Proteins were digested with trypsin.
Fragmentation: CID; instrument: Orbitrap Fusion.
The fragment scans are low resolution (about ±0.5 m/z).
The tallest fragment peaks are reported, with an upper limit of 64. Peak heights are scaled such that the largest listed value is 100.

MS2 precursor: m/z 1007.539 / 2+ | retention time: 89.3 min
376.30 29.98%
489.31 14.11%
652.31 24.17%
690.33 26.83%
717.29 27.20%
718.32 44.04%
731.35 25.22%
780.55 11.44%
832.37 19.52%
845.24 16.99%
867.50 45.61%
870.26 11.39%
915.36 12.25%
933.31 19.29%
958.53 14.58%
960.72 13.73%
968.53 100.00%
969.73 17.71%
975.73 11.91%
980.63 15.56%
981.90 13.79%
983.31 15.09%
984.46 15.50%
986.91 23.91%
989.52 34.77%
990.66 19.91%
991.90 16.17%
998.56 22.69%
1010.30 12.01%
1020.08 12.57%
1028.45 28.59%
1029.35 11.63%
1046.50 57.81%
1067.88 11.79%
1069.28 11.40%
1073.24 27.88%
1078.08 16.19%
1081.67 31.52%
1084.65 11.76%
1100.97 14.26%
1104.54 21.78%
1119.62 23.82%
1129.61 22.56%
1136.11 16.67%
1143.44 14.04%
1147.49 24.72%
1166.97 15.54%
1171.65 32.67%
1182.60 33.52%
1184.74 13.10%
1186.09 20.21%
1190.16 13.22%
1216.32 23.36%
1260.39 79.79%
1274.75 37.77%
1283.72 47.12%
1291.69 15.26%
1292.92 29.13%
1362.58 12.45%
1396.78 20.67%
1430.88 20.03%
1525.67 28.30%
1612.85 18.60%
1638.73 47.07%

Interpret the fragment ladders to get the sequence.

The uncharged mass of the precursor at m/z 1007.539 (2+) is 2013.063 Da.

y ions, from the C-terminus, starting at water plus a proton (19.018):
y1 376.30: +357.28 = K(+229.16)
y2 489.31: +113.01 = L/I
y3 652.31: +163.00 = Y
y4 780.55: +128.24 = Q
y5 867.50: +86.95 = S
y6 968.53: +101.03 = T
y7 1081.67: +113.14 = L/I
y8 1182.60: +100.93 = T
y9 1283.72: +101.12 = T
y10 1396.78: +113.06 = L/I
y12 1612.85: +216.07 = a gap (could be D + T, or E + S, in either order)
Difference between MH+ and the last y ion: 401.22 = a gap of unknown composition

From a start of one proton (1.007), the b ions read from the N-terminal end:
b? 731.35: +730.34 = a gap of unknown composition
b? 832.37: +101.02 = T
b? 933.31: +100.94 = T
b? 1046.50: +113.19 = L/I
b? 1147.49: +100.99 = T
b? 1362.58: +215.09 = a gap (could be N + T, or Q + S, in either order)
b? 1525.67: +163.09 = Y
b? 1638.73: +113.06 = L/I
What is left from the last b ion to MH+ less water: 357.33 = K(+229.16)

Reading, N- to C-terminus: <gap 401.22><gap 216.07>LTTLTSQYLK(tmt) (unresolved stretches are given as masses). Leu and Ile weigh the same, so both are written L.

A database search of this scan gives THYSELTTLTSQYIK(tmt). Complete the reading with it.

The gap of 401.22 is THY, calculated 401.170.
The gap of 216.07 is SE, calculated 216.075.
Peptide mass: 2013.062 Da (calculated).

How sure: secure, 99%
Matched peaks: 376.30 (y1+ +K(tmt)), 489.31 (y2+ +I), 652.31 (y3+ +Y), 780.55 (y4+ +Q), 867.50 (y5+ +S), 968.53 (y6+ +T), 1081.67 (y7+ +L), 1182.60 (y8+ +T), 1283.72 (y9+ +T), 1396.78 (y10+ +L), 1612.85 (y12+ +SE), 731.35 (b6+), 832.37 (b7+ +T), 933.31 (b8+ +T), 1046.50 (b9+ +L), 1147.49 (b10+ +T), 1362.58 (b12+ +SQ), 1525.67 (b13+ +Y), 1638.73 (b14+ +I), 915.36 (b8-H2O+), 1028.45 (b9-H2O+), 1129.61 (b10-H2O+), 998.56 (prec-H2O++), 1029.35 (b9-H2O+ isotope)